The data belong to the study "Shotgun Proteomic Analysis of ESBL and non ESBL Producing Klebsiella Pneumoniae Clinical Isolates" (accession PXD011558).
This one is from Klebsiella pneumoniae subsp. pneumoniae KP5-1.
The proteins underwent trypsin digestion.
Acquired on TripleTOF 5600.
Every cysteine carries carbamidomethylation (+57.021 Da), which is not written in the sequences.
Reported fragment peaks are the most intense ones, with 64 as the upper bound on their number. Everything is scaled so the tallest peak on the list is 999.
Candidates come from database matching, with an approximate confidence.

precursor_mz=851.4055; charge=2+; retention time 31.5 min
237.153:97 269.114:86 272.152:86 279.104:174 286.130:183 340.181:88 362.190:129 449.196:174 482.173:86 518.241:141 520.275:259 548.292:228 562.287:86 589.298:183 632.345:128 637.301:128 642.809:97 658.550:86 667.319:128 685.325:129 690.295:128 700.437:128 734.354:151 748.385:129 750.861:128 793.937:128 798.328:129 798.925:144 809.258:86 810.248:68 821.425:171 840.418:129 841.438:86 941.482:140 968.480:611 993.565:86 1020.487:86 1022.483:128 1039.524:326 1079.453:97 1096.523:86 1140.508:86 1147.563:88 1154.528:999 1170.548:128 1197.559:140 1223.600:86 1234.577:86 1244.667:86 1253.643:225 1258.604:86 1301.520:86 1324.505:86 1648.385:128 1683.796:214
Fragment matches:
ion	m/z
y7	748.385
y9	968.480
y10	1039.524
y10^2	520.275
y11	1154.528
y12	1253.643
b3	286.130
b4	449.196
b5	548.292
b7	734.354
b10	1140.508
y10-NH3	1022.483
Top candidate: VADYVDAGYWASSAVK
Estimated confidence: 0.90
Chemical formula: C78H112N18O25
Precursor error: -4.8 ppm
Share of listed intensity explained: 42%
Bonds covered: 7 of 15
Stretches of unproven order: V1-D3, G8-Y9, A11-K16